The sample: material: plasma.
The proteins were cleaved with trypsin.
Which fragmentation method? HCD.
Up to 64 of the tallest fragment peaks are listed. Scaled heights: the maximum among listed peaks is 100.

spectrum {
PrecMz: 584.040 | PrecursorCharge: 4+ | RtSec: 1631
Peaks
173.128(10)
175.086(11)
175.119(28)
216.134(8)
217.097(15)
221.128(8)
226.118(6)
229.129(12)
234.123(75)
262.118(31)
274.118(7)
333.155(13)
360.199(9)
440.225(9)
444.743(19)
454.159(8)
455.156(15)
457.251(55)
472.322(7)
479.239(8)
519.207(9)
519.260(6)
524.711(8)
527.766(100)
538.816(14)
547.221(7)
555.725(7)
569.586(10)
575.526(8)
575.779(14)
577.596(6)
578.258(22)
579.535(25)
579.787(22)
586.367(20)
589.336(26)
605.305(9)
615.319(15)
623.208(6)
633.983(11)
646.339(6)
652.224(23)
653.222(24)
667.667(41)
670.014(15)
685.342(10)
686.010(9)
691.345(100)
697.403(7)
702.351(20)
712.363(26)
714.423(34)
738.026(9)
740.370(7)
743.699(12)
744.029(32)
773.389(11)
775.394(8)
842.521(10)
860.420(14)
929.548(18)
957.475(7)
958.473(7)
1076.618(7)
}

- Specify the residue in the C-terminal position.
  Arginine [R].

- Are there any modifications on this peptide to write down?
  Yes - oxidation on M8.

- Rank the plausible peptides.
  NFATSNKM(ox)DMTFSKQNALLR
Confidence in the match: fairly confident
Competing matches: NFATSNKMDM(ox)TFSKQNALLR (doubtful)

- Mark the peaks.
  y1 at 175.12 | int SK at 216.13 | a2 at 234.12 | b2 at 262.12 | b3 at 333.16 | y4 at 472.32 | y9++ at 538.82 | precursor-H2O++++ at 579.54 | precursor-NH3++++ at 579.79 | y5 at 586.37 | y10++ at 589.34 | y16+++ at 633.98 | y11-NH3++ at 646.34 | y17+++ at 667.67 | y18+++ at 691.35 | y6-NH3 at 697.40 | y12++ at 712.36 | y6 at 714.42 | y19+++ at 740.37 | y7 at 842.52 | y8 at 929.55 | y9 at 1076.62